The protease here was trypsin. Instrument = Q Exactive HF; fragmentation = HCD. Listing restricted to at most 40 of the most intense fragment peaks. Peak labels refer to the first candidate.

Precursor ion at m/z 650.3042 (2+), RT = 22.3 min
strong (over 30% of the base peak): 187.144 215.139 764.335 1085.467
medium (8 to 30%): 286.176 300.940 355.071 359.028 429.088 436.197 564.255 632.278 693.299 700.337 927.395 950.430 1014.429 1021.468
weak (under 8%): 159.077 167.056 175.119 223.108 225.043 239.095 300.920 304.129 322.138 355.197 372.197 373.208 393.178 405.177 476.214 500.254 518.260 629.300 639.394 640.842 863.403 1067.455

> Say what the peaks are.
175.119: y1 +R, 436.197: y4 +GGM[Oxidation], 564.255: y5 +Q, 693.299: y6 +E, 764.335: y7 +A, 927.395: y8 +Y, 1014.429: y9 +S, 1085.467: y10 +A, 215.139: b2 +TI, 286.176: b3 +A, 373.208: b4 +S, 372.197: y4-CH4SO, 500.254: y5-CH4SO, 629.300: y6-CH4SO, 700.337: y7-CH4SO, 863.403: y8-CH4SO, 950.430: y9-CH4SO, 1021.468: y10-CH4SO, 1067.455: y10-H2O, 355.197: b4-H2O, 518.260: b5-H2O, 187.144: a2, 159.077: int AS, 304.129: int ASY-H2O, 322.138: int ASY, 393.178: int ASYA

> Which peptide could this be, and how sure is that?
1. TIASYAEQGGM[Oxidation]R (confidence 0.99)